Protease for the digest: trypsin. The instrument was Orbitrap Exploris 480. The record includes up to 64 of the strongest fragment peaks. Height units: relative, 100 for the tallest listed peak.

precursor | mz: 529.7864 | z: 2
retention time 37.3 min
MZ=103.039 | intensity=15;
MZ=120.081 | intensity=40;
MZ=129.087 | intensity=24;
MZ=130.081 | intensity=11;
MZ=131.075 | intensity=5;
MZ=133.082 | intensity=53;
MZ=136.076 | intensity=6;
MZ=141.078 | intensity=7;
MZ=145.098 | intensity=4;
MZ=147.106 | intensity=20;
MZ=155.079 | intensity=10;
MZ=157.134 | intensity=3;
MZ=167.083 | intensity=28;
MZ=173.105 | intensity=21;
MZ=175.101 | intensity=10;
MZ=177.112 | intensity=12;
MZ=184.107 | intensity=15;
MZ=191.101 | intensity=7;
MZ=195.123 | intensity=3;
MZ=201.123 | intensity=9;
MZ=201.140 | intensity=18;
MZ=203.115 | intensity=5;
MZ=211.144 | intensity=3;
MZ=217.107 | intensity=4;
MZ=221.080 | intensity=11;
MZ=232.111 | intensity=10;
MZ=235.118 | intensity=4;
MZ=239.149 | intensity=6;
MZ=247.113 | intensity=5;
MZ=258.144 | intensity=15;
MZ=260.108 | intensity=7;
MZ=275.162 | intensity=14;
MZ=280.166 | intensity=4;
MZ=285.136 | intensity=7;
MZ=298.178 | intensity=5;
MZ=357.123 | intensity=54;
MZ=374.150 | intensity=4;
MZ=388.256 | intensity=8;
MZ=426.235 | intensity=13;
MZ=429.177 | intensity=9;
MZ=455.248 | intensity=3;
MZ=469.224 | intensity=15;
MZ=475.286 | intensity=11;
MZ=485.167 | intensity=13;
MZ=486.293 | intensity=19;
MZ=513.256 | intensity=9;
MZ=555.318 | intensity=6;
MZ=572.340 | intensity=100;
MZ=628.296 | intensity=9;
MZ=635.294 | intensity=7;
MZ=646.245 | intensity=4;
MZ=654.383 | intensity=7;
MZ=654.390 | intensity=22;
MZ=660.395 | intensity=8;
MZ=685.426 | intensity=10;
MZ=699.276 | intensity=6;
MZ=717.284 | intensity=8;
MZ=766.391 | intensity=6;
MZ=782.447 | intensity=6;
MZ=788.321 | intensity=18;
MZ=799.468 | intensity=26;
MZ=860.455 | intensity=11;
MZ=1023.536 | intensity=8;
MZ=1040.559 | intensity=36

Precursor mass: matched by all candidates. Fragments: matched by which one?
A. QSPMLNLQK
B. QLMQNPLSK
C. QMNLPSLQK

Candidate C, QMNLPSLQK.

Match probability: 0.99
Peak labels:
232.111	a2
258.144	y2-17
260.108	b2
280.166	internal LPS-18
298.178	internal LPS
357.123	b3-17
374.150	b3
388.256	y3
426.235	internal PSLQ
469.224	b4-18
475.286	y4
555.318	y5-17
572.340	y5
685.426	y6
766.391	b7-18
782.447	y7-17
799.468	y7